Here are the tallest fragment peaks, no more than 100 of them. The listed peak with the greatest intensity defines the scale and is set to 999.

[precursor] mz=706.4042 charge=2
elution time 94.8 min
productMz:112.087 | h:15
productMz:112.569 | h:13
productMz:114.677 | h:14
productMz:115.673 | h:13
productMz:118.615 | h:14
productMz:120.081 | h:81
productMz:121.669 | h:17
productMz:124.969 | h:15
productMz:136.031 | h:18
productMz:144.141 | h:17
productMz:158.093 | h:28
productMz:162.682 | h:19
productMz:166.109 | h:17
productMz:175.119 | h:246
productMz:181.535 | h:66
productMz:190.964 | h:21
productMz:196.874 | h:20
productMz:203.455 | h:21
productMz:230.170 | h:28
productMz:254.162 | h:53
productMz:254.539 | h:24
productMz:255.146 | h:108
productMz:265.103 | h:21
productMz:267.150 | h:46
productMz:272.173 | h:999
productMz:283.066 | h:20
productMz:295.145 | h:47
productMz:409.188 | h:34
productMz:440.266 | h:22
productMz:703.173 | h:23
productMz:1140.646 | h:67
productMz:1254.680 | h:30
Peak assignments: [(175.119, "y1 +R"), (272.173, "y2 +P"), (295.145, "b2 +FF"), (409.188, "b3 +N"), (1140.646, "b7"), (158.093, "y1-NH3"), (254.162, "y2-H2O"), (255.146, "y2-NH3"), (267.150, "a2"), (112.087, "R-NH3 immonium"), (120.081, "F immonium")]
Sequence: FFNIAK(tmtpro)DPR, probability 98%
Precursor error: -0.4 ppm
Share of listed intensity explained: 79%
Cleavages seen: 4 of 8
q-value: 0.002
Taxon: Mus musculus
Neutral mass: 1410.794 Da
Residues whose order the peaks leave open: I4-D7

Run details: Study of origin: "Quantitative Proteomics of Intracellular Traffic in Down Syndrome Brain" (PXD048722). The sample material stems from Mus musculus. The sample: strain: Ts65Dn x B6C3F1 offspring; material: cerebral cortex synaptic fraction; extract: Triton-insoluble synaptic fraction. The digestion used trypsin. Measurements were performed with Orbitrap Fusion as the instrument.